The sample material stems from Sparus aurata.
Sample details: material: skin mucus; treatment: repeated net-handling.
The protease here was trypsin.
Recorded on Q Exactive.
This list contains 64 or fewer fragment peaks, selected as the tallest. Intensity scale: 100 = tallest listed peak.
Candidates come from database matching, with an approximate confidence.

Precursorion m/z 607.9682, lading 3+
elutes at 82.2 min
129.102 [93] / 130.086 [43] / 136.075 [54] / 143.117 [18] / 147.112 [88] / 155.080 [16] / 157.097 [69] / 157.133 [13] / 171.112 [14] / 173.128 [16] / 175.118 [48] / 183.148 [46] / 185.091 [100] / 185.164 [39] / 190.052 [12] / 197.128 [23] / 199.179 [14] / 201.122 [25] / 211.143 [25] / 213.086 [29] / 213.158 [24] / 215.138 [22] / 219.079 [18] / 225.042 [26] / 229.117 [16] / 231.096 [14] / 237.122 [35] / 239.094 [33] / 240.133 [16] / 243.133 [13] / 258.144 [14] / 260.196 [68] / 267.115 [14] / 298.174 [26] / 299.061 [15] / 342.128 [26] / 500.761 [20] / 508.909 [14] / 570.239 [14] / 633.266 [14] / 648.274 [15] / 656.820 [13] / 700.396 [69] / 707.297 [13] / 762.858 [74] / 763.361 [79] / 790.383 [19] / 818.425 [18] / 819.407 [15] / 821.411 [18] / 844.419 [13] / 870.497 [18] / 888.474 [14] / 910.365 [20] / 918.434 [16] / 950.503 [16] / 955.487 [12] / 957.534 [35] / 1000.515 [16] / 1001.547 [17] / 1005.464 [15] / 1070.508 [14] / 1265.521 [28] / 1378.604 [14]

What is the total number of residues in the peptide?
Residue count: 16.

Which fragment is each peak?
147.112 y1
260.196 y2
818.425 y7
955.487 y8
1070.508 y9
656.820 y11^2
762.858 y13^2
508.909 y13^3
819.407 y14^2
185.091 b2
298.174 b3
129.102 y1-H2O
130.086 y1-NH3
157.097 a2
342.128 internal-PDE
570.239 internal-PDEID
707.297 internal-PDEIDH
763.361 y13^2+i

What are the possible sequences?
SPLPDEIDHNSIEDIK
Estimated confidence: 0.99
Lower-ranked matches: none close